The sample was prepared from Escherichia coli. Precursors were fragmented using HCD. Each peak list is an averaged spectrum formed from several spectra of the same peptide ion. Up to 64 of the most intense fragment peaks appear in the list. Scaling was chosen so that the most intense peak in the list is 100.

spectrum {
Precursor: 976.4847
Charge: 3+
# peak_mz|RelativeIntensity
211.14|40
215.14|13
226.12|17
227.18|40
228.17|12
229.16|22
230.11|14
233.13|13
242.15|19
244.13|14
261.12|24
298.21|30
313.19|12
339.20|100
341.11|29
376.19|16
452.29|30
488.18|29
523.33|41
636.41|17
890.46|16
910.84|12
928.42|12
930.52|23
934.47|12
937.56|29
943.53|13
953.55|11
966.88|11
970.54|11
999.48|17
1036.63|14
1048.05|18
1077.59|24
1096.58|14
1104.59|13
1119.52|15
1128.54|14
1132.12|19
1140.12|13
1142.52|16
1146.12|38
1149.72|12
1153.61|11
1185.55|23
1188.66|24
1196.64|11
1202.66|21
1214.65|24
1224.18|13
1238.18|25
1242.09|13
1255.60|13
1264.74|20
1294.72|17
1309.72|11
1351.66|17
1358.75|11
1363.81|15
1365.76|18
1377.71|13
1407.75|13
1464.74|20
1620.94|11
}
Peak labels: y9 = 1077.59; y10 = 1214.65; y11 = 1377.71; y12 = 1464.74; y20^2 = 1185.55; y21^2 = 1242.09; b2 = 227.18; b3 = 298.21; b17^2 = 999.48; y10-H2O = 1196.64; y19-NH3^2 = 1119.52; internal-SGV-H2O = 226.12; internal-SGV = 244.13; internal-FLD = 376.19
Possible sequences:
#1 LLAFLDQEMSDSLSYHFWNSGVVIR (prob. 0.90)
PTMs: none | Molecular formula: C134H199N33O39S | Calculated mass: 2926.4324 Da | Taxon: Escherichia coli | Order not fixed by the main ion series: D6-L13, W18-R25